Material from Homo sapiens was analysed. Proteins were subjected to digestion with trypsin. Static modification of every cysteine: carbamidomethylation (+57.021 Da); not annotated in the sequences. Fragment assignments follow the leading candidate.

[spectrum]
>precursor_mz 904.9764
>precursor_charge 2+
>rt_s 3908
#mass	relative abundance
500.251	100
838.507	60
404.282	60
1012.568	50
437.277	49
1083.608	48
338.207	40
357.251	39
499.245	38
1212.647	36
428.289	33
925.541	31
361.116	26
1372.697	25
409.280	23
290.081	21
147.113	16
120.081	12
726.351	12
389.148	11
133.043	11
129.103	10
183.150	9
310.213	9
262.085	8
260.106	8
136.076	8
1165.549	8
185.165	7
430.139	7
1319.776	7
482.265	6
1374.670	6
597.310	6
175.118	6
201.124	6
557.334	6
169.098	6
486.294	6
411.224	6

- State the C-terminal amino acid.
  Lysine (K)

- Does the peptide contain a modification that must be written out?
  Yes. The peptide carries the following: cyclisation to pyroglutamate on the N-terminus.

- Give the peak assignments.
  m/z 147.113: y1
m/z 357.251: y3
m/z 428.289: y4
m/z 557.334: y5
m/z 838.507: y8
m/z 925.541: y9
m/z 1012.568: y10
m/z 1083.608: y11
m/z 1212.647: y12
m/z 1372.697: y13
m/z 338.207: b3
m/z 437.277: b4
m/z 597.310: b5
m/z 726.351: b6
m/z 129.103: y1-H2O
m/z 310.213: a3
m/z 409.280: a4
m/z 169.098: PA internal
m/z 260.106: VC internal
m/z 262.085: CE-CO internal
m/z 290.081: CE internal
m/z 361.116: CEA internal
m/z 389.148: VCE internal
m/z 411.224: PALE internal
m/z 482.265: PALEA internal
m/z 133.043: imm. C(cam)

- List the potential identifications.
  #1 [Gln->pyro-Glu]-QLLVCEASSPALEAPIK (99%)

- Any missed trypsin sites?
  There are none.